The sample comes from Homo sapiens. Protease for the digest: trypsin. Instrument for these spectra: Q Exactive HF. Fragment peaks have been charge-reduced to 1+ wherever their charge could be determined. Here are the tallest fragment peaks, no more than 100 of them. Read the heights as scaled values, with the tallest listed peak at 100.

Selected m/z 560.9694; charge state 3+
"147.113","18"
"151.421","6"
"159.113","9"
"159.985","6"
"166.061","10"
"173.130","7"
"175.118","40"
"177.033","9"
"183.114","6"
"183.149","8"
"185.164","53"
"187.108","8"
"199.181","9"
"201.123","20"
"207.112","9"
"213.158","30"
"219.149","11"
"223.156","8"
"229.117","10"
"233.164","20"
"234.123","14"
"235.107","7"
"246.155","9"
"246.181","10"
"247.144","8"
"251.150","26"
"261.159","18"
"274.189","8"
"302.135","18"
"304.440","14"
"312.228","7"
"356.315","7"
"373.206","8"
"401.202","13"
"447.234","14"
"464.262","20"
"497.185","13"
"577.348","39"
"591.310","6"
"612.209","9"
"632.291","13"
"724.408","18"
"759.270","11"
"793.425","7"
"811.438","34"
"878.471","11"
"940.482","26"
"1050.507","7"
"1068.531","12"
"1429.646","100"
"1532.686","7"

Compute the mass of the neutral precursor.
Neutral mass: 1679.886 Da; formula: (m/z − 1.00728) × 3.

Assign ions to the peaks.
175.118  y1
185.164  a2
213.158  b2
274.189  y2
302.135  internal VSD
312.228  b3
401.202  internal VSDV
447.234  y3-NH3
464.262  y3
577.348  y4
724.408  y5
793.425  y6-H2O
811.438  y6
940.482  y7
1068.531  y8

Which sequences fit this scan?
VIVSDVQESFIW[Trp->Kynurenin]VR
Est. probability: 90%

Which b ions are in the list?
b2 and b3.

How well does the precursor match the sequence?
The expected m/z is 560.9700, making the error -1.1 ppm.

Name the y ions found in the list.
y1, y2, y3, y4, y5, y6, y7 and y8.